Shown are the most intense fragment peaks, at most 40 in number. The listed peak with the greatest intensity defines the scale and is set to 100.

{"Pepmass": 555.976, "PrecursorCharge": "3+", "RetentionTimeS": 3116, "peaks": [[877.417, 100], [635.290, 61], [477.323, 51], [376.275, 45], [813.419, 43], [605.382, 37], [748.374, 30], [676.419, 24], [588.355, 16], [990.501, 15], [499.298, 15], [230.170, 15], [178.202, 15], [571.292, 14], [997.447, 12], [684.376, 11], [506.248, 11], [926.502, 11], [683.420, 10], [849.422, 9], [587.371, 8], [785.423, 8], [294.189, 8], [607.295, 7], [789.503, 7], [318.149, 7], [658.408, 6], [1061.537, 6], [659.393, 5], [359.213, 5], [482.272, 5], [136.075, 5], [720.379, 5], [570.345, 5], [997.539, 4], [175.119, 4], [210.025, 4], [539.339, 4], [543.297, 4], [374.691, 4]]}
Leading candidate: (+229.16)-EM(+15.99)ELELAQTK(+229.16)
Estimated probability: 99%
PTMs: a TMT 6/10/11-plex tag on the N-terminus, oxidation on M2 and a TMT 6/10/11-plex tag on K10
Backbone bonds with an ion: 9 of 9
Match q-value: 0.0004
Stretches of unproven order: none
Ions assigned: 230.17 [cleaved tag]; 294.19 [y3-H2O++]; 359.21 [b1]; 376.28 [y1]; 477.32 [y2]; 506.25 [b2]; 571.29 [b3-CH4SO]; 587.37 [y3-H2O]; 588.36 [y3-NH3]; 605.38 [y3]; 607.30 [a3]; 635.29 [b3]; 658.41 [y4-H2O]; 659.39 [y4-NH3]; 676.42 [y4]; 684.38 [b4-CH4SO]; 720.38 [a4]; 748.37 [b4]; 789.50 [y5]; 813.42 [b5-CH4SO]; 849.42 [a5]; 877.42 [b5]; 926.50 [b6-CH4SO]; 990.50 [b6]; 997.54 [b7-CH4SO]; 1061.54 [b7]

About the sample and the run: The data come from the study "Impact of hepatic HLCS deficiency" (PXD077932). Sample origin: Mus musculus. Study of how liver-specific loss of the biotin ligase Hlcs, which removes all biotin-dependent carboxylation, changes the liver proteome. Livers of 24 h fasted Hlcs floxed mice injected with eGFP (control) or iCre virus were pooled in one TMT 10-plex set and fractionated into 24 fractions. Experimental condition: run type: fraction series; material: liver; genotype: Hlcs floxed; time: 24 h fasted; tmt mix: eGFP-injected control and iCre-injected Hlcs liver knockout; fraction: 19. enzyme=trypsin. Fragment spectra were generated by HCD and measured on Orbitrap Fusion Lumos.